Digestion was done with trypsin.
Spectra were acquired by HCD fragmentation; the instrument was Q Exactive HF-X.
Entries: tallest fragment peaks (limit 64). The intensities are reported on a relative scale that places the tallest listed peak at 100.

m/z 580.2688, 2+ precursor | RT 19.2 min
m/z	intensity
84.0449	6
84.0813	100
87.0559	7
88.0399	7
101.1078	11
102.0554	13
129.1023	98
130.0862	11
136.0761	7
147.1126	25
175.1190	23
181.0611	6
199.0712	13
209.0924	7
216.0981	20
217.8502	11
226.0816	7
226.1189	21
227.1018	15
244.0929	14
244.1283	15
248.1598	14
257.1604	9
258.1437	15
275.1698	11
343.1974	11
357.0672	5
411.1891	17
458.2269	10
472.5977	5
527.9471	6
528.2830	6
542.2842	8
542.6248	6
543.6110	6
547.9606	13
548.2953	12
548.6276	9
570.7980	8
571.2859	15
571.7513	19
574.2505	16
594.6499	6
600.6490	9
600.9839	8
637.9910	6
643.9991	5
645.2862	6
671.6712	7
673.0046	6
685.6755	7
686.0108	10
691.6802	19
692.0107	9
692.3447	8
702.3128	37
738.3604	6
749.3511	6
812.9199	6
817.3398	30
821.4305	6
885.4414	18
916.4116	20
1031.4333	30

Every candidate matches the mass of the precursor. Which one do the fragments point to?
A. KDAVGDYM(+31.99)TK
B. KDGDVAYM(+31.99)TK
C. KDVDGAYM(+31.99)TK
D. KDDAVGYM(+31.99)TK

Best fit: C
Matching b and y ions: 8 for A, 9 for B, 13 for C and 8 for D.

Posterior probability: 90%
What each peak is: immonium K-NH3 84.0813, immonium D 88.0399, a1 101.1078, y1-H2O 129.1023, y1-NH3 130.0862, immonium Y 136.0761, y1 147.1126, b2-H2O 226.1189, b2-NH3 227.1018, int DGA 244.0929, b2 244.1283, y2 248.1598, b3 343.1974, y3 411.1891, b4 458.2269, parent-NH3++ 571.7513, y4 574.2505, y5 645.2862, y6 702.3128, b7 749.3511, y7 817.3398, y8 916.4116, y9 1031.4333